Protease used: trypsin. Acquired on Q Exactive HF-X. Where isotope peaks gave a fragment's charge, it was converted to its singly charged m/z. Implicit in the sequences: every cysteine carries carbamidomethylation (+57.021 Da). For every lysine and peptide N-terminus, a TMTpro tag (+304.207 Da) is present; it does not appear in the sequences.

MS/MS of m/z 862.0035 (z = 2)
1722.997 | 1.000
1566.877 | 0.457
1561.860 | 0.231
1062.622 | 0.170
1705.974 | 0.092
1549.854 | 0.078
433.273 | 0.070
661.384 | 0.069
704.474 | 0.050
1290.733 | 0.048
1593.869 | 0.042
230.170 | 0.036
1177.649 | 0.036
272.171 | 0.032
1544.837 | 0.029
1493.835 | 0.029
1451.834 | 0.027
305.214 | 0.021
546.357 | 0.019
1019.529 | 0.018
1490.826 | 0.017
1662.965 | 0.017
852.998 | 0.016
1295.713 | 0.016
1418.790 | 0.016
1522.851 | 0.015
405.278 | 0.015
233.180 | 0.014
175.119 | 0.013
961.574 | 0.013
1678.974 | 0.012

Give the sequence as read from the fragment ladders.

The precursor's neutral mass is 1721.992 Da, given m/z 862.0035 and charge 2+.

y ions in order from the C-terminus, measured from water plus a proton (19.018):
y1 175.119: +156.101 = R
y2 272.171: +97.052 = P
y3 704.474: +432.303 = K(+304.21)
y5 961.574: +257.100 = a gap that may be A + W, or C(+57.02) + P, or E + Q (this step gives no order)
y6 1062.622: +101.048 = T
y7 1177.649: +115.027 = D
y8 1290.733: +113.084 = L/I
From: last y ion; to: whole peptide (MH+); difference: 432.27 = Q with the terminal +304.21

Beginning at a proton (1.007), read the b ions from the N-terminus:
b1 433.273: +432.266 = Q with the terminal +304.21
b2 546.357: +113.084 = L/I
b3 661.384: +115.027 = D
b(n) 1019.529: +358.145 = a gap of unknown composition
b(n) 1451.834: +432.305 = K(+304.21)
Last b -> MH+ - H2O (whole peptide): 253.16 = a gap that may be P + R (this step gives no order)

Result: QLDT(257.100 Da)KPR, incomplete where a mass is shown. Leu and Ile weigh the same, so both are written L.

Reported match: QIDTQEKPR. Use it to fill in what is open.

The gap of 257.100 is QE, calculated 257.101.
Total: 1721.992 Da calculated, 1721.992 Da from the precursor.

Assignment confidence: 99%
Annotation: y1+ (175.119); y2+ (272.171); intact tag (305.214); a1+ (405.278); b1+ (433.273); b2+ (546.357); b3+ (661.384); y3+ (704.474); precursor-H2O++ (852.998); y5+ (961.574); b6+ (1019.529); y6+ (1062.622); y7+ (1177.649); y8+ (1290.733); b7+ (1451.834); precursor+ (1722.997)